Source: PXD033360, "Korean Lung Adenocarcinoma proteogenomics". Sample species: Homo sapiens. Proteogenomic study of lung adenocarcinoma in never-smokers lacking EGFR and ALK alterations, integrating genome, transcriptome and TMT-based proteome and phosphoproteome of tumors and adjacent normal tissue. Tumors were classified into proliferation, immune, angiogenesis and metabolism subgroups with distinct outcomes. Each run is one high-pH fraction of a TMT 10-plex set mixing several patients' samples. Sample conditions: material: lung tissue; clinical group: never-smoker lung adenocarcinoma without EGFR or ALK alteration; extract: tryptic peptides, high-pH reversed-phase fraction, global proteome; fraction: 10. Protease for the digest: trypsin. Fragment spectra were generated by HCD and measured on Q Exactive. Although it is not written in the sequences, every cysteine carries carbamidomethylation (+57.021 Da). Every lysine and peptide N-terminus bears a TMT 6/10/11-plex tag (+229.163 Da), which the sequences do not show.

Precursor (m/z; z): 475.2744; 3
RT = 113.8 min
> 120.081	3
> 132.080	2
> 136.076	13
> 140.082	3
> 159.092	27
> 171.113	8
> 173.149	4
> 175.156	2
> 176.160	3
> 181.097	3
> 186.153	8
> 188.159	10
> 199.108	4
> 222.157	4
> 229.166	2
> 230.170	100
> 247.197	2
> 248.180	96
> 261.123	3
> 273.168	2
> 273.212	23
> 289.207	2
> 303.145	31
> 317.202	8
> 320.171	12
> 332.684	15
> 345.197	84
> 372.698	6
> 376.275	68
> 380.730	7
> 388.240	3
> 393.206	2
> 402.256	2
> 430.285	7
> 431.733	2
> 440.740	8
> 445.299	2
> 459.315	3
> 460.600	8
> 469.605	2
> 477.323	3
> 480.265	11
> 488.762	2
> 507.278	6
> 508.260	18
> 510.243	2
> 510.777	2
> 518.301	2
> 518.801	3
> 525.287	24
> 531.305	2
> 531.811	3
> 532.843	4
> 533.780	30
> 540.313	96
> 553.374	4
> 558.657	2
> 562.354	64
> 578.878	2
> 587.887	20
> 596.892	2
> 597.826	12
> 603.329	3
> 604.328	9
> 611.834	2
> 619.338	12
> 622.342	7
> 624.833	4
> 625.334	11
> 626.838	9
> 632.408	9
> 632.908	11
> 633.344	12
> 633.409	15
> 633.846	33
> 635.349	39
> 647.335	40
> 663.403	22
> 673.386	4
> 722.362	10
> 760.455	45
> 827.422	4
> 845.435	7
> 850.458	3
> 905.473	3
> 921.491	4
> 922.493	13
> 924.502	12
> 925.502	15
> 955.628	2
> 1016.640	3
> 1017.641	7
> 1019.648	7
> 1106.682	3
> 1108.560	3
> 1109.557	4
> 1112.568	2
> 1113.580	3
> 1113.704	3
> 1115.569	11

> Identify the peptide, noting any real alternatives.
DYRPTWK
How sure: 99%
Alternative assignments: none found

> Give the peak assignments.
| m/z | ion |
|---|---|
| 230.170 | intact tag |
| 540.313 | y6(2+) |
| 345.197 | b1 |
| 376.275 | y1 |
| 562.354 | y2 |
| 760.455 | y4 |
| 647.335 | b3-17 |
| 159.092 | immonium W |
| 663.403 | y3 |
| 508.260 | b2 |
| 332.684 | b3(2+) |
| 136.076 | immonium Y |
| 320.171 | internal YR |
| 480.265 | a2 |
| 317.202 | a1 |
| 171.113 | internal PT-28 |
| 380.730 | y4(2+) |
| 845.435 | b5-17 |
| 372.698 | b4-17(2+) |
| 199.108 | internal PT |
| 181.097 | internal PT-18 |
| 531.811 | y6-18(2+) M+1 |
| 273.168 | y2-17(2+) |
| 531.305 | y6-18(2+) |
| 431.733 | b5(2+) |

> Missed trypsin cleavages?
None present.

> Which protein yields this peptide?
Lysosomal alpha-mannosidase (MAN2B1, O00754), residues 758 to 764.

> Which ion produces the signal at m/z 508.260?
That peak, m/z 508.260, is b2: the first 2 residues (DY), charge 1+.

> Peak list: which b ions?
b1, b2, b3 and b5.